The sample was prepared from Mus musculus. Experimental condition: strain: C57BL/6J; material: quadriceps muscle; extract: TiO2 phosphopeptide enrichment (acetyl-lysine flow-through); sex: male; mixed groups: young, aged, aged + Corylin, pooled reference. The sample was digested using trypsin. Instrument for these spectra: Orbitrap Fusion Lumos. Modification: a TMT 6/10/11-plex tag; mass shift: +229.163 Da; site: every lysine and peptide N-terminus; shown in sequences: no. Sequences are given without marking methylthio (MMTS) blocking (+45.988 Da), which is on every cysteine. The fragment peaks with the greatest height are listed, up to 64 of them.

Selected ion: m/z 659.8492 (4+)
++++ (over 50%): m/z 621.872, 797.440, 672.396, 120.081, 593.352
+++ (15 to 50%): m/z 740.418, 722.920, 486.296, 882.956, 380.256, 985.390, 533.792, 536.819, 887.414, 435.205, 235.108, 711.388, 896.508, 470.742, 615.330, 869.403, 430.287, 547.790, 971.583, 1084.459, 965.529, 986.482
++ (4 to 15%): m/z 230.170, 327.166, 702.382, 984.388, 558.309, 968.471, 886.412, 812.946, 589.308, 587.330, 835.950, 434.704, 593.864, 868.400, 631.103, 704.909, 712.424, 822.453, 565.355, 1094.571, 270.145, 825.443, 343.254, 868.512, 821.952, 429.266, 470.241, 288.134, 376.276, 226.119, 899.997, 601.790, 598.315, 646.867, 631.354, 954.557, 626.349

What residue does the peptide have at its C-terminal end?
That is arginine (R).

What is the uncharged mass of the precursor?
2635.368 Da, calculated as (m/z − 1.00728) × 4.

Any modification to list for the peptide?
Yes. Mods: phosphorylation on S7.

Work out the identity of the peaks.
y9^2 at 621.87, b5 at 797.44, y10^2 at 672.40, imm F at 120.08, b3 at 593.35, b4 at 740.42, y11^2 at 722.92, y6^2 at 486.30, y4^2 at 380.26, y7^2 at 536.82, b6 at 896.51, b2 at 430.29, y6 at 971.58, b7-H3PO4 at 965.53, intact tag at 230.17, a4 at 712.42, y13-H3PO4^2 iso1 at 822.45, a3 at 565.36, b8-H3PO4 at 1094.57, b1 at 343.25, a6 at 868.51, y13-H3PO4^2 at 821.95, y15-H3PO4^2 at 900.00, y6-NH3 at 954.56

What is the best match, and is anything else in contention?
LSYFGVS(+79.97)ETTGLTPDQVKR
Confidence: 98%

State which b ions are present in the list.
b1, b2, b3, b4, b5 and b6.

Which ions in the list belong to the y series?
y4, y6, y7, y9, y10 and y11.